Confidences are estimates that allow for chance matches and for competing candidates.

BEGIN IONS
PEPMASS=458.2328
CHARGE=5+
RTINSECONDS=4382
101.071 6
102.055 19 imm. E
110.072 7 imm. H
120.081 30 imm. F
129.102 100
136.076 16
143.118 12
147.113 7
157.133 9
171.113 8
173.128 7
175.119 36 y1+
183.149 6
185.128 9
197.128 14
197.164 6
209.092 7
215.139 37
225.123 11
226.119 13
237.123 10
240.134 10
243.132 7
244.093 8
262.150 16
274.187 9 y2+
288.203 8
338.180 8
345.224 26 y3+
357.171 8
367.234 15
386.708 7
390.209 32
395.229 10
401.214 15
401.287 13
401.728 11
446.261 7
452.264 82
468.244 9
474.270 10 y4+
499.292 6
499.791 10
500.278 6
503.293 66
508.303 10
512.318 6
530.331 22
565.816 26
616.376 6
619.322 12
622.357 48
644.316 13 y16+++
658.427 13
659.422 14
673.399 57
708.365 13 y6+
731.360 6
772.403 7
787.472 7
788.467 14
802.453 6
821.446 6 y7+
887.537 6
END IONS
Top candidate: IDKPLC(pam)HSEDEKLSFEAVR
Reliability: very low, 30%
Other possibilities: none of these [medium, 70%]

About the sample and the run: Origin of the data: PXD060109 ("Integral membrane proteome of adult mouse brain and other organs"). The biological material was derived from Mus musculus. The sample: genotype: wild type; material: intestine; extract: integral membrane fraction (carbonate-extracted); time: adult. Proteolytic enzyme: trypsin.